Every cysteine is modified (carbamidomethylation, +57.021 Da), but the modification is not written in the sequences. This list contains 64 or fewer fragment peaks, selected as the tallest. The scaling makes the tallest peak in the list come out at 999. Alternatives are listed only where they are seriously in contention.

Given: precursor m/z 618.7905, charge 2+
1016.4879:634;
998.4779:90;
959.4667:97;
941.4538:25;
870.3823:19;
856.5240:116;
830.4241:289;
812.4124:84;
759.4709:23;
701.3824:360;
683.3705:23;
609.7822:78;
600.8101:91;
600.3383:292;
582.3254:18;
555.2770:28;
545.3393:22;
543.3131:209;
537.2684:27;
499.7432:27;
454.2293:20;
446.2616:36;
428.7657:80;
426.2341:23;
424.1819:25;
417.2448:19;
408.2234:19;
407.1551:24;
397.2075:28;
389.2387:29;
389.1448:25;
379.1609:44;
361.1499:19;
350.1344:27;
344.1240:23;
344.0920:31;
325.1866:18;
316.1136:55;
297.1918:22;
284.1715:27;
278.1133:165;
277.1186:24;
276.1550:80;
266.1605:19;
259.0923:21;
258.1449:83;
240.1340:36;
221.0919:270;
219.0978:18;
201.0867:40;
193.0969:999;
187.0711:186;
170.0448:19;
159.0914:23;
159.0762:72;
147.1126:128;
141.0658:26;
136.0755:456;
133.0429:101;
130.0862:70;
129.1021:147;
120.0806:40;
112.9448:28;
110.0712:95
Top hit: GYGEETGPGLEK (near certain)
Monoisotopic mass: 1235.5670 Da
Mass error: -0.4 ppm
Matched intensity: 83%
Residues whose order the peaks leave open: G1-Y2
Annotated peaks: y1-H2O at 129.10 | y1-NH3 at 130.09 | imm(Y) at 136.08 | int. TG-H2O at 141.07 | y1 at 147.11 | int. TG at 159.08 | int. GE at 187.07 | a2 at 193.10 | b2 at 221.09 | y2-H2O at 258.14 | int. EE at 259.09 | y2 at 276.16 | b3 at 278.11 | int. GEE at 316.11 | int. GPGL at 325.19 | int. YGE at 350.13 | a4 at 379.16 | b4-H2O at 389.14 | y3 at 389.24 | int. PGLE at 397.21 | b4 at 407.16 | y4 at 446.26 | y10-H2O 2+ at 499.74 | y5 at 543.31 | y6-H2O at 582.33 | y6 at 600.34 | p-H2O 2+ at 609.78 | y7-H2O at 683.37 | y7 at 701.38 | y8-H2O at 812.41 | y8 at 830.42 | y9-H2O at 941.45 | y9 at 959.47 | y10-H2O at 998.48 | y10 at 1016.49

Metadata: Conditions of this sample: organism: Brassica napus; material: rapeseed protein isolate; extract: alkaline extraction, acid precipitation, soluble at pH 7.2, ultrafiltration 3 kDa. Protease used: trypsin. MS/MS on Orbitrap Exploris 480, fragmentation by HCD.